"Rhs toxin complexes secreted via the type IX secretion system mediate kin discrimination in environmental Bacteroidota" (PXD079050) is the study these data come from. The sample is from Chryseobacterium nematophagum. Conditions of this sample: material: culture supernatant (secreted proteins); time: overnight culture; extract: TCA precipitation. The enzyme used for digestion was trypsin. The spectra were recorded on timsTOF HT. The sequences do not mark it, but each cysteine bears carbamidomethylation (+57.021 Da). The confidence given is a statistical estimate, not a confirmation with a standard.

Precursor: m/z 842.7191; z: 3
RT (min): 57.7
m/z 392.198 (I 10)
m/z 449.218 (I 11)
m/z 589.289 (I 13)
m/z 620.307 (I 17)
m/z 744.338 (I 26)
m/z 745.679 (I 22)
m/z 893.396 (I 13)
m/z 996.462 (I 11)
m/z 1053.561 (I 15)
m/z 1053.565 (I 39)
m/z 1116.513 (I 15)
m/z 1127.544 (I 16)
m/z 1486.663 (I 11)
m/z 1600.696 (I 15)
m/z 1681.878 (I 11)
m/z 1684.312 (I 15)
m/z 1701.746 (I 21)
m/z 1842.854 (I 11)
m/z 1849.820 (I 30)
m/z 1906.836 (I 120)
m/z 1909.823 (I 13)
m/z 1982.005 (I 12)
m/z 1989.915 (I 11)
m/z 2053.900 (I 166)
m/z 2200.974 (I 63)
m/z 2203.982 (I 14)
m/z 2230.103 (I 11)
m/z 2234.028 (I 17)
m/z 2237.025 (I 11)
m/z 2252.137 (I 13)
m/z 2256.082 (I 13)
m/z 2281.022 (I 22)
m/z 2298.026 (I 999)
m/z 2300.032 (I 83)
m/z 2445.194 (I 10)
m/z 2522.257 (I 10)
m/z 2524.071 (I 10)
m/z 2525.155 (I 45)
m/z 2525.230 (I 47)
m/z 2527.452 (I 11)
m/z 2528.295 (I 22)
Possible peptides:
#1 DIPFFGFTDEQM(ox)EEYMKLNR | 45%
#2 DIPFFGFTDEQMEEYM(ox)KLNR | 40%
The doubt is over which residue is modified.
From protein: Uncharacterized protein (D1632_08645, A0A3M7LDV1) | Position in protein: 49-68
Ions assigned (top candidate): {"392.20": "internal-PFF", "449.22": "internal-PFFG", "620.31": "b5", "1486.66": "y11", "1849.82": "y14", "1906.84": "y15", "1989.92": "y16-CH4SO", "2053.90": "y16", "2200.97": "y17", "2234.03": "y18-CH4SO", "2281.02": "y18-NH3", "2298.03": "y18"}